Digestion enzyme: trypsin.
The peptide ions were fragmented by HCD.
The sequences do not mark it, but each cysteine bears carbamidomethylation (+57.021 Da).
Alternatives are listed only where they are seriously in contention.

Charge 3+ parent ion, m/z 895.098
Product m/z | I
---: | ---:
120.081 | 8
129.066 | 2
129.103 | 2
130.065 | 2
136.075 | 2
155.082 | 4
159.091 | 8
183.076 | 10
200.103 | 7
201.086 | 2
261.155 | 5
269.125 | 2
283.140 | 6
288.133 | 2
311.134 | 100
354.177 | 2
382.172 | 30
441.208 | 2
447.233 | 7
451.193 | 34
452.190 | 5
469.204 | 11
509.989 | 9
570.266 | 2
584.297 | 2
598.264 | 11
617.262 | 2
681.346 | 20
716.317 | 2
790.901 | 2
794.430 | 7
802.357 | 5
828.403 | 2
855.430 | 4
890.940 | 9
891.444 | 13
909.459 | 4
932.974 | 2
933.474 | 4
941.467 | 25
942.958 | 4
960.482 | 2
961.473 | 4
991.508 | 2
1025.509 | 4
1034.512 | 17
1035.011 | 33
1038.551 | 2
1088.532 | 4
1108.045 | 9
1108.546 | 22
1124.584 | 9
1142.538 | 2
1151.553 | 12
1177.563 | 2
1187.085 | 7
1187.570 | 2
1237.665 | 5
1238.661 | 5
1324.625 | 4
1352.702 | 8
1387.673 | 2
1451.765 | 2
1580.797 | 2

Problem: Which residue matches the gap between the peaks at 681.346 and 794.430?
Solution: The step is 113.084; leucine or isoleucine (L/I) has residue mass 113.084 and matches it.

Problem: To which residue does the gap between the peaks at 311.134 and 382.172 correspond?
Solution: Measured gap 71.038 versus residue mass 71.037: a match to alanine (A).

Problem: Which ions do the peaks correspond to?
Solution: 261.155 = y_2, 447.233 = y_3, 584.297 = y_4, 681.346 = y_5, 794.430 = y_6, 909.459 = y_7, 1124.584 = y_9, 1237.665 = y_10, 1352.702 = y_11, 1451.765 = y_12, 1580.797 = y_13, 790.901 = y_13++, 855.430 = y_14++, 890.940 = y_15++, 941.467 = y_16++, 1034.512 = y_17++, 1108.045 = y_18++, 1151.553 = y_19++, 1187.085 = y_20++, 183.076 = b_2, 311.134 = b_3, 382.172 = b_4, 469.204 = b_5, 802.357 = b_7, 129.103 = y_1-H2O, 891.444 = y_7-H2O, 1025.509 = y_17-H2O++, 451.193 = b_5-H2O, 598.264 = b_6-H2O, 155.082 = a_2, 283.140 = a_3, 354.177 = a_4, 441.208 = a_5, 200.103 = int. AQ, 201.086 = int. AE, 288.133 = int. WT, 120.081 = F immonium, 159.091 = W immonium, 1035.011 = y_17++ iso1, 1108.546 = y_18++ iso1, 1238.661 = y_10 iso1

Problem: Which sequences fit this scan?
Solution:
1. [Gln->pyro-Glu]-QAQASFWTAEEVDLSKDLPHWNK (prob. 99%)